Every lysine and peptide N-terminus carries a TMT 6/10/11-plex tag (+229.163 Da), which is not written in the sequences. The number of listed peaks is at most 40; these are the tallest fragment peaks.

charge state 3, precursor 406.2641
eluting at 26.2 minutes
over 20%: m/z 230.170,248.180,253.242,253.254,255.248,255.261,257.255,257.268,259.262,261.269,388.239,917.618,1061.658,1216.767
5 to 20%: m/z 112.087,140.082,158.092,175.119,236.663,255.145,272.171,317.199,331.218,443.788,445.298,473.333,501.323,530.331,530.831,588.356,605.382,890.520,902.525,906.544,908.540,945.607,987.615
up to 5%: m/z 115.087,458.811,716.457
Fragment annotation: y1 +R 175.12, y2 +P 272.17, y4 +SK 716.46, y6++ +GI 443.79, b1 +T 331.22, b2 +G 388.24, b3 +I 501.32, b4 +S 588.36, b5 +K 945.61, y1-NH3 158.09, y2-NH3 255.15, a3 473.33, a5 917.62, immonium R-NH3 112.09, cleaved tag 230.17
Top hit: TGISKPR
Assignment confidence: 90%
Modified residues: only the fixed ones; Chemical formula: C48[13C]8H99N13[15N]2O14; Theoretical neutral mass: 1215.7705 Da; Precursor mass error: -0.0 ppm; Bond coverage: 6 of 6; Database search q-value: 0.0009; Species: Pisum sativum; Measured neutral mass: 1215.770 Da

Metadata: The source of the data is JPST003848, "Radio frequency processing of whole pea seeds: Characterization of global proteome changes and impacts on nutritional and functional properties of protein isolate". This sample is of Lathyrus oleraceus subsp. oleraceus origin. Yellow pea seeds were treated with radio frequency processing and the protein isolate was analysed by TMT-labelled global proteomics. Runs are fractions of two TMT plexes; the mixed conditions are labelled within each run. Experimental condition: material: seed protein isolate. The proteins were cleaved with trypsin. Instrument of acquisition: Q Exactive.